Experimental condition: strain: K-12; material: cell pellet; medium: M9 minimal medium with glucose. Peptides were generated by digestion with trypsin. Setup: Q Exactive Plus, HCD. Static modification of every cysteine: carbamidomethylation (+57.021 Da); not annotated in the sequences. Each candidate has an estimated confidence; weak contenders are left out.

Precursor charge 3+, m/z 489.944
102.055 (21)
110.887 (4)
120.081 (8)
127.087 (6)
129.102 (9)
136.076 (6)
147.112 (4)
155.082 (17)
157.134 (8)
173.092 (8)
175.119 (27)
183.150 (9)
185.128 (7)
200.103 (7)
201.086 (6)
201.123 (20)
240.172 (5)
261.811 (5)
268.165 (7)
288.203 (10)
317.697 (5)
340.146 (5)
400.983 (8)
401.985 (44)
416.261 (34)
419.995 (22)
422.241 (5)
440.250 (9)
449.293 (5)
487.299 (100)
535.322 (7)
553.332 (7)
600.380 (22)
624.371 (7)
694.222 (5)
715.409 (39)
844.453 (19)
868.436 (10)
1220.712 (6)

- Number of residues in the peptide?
  The peptide has 14 residues.

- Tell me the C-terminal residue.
  The residue is arginine (R).

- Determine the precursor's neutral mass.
  1466.810 Da, obtained as 3 × (m/z − 1.00728).

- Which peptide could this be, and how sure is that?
  GPITALAEDLAQLR (confidence 99%)

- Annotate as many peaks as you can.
  102.055 [imm E], 127.087 [a2], 155.082 [b2], 157.134 [int(AL-CO)], 173.092 [int(TA)], 175.119 [y1], 185.128 [int(AL)], 200.103 [int(AQ)], 201.086 [int(AE)], 240.172 [a3], 268.165 [b3], 288.203 [y2], 416.261 [y3], 422.241 [b5-H2O], 440.250 [b5], 487.299 [y4], 535.322 [b6-H2O], 553.332 [b6], 600.380 [y5], 624.371 [b7], 715.409 [y6], 844.453 [y7], 868.436 [b9]

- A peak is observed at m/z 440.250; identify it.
  That peak, m/z 440.250, is b5: the first 5 residues (GPITA), charge 1+.

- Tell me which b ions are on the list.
  b2, b3, b5, b6, b7 and b9.